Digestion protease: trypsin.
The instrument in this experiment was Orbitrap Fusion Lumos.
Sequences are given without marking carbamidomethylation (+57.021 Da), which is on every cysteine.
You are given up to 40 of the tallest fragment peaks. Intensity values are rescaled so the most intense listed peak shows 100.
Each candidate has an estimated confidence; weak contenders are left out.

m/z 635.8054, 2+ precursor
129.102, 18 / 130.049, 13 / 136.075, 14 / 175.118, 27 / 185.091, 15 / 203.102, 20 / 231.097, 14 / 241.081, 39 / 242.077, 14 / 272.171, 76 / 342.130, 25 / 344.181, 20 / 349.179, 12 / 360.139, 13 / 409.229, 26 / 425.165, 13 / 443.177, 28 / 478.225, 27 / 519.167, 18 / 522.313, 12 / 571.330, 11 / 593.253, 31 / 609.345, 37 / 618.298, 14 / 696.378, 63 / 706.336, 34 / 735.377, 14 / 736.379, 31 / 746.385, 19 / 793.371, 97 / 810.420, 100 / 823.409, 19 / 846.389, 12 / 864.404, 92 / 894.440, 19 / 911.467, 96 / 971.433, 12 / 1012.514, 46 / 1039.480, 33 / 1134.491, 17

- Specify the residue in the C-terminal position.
  R, arginine.

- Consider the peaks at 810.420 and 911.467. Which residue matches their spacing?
  Observed difference: 101.047. Matching residue: threonine (T). Residue mass: 101.048.

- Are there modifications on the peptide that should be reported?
  Yes, this peptide has acetylation on the N-terminus.

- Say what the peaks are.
  175.118	y1 +R
272.171	y2 +P
409.229	y3 +H
522.313	y4 +L
609.345	y5 +S
696.378	y6 +S
810.420	y7 +N
911.467	y8 +T
1012.514	y9 +T
130.049	b1 +[+42.0106]-S
360.139	b3 +ET
894.440	y8-NH3
241.081	b2-H2O
342.130	b3-H2O
443.177	b4-H2O
231.097	a2
185.091	internal TT-H2O
203.102	internal TT

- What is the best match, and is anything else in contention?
  [+42.0106]-SETTNSSLHPR
Estimated confidence: 99%
Could also be: none close
Another precursor seems to contribute: DSGM[+15.9949]ASLDESSR (2+, m/z 635.76): y4 478.225, y5 593.253, y6 706.336, y7 793.371, y8 864.404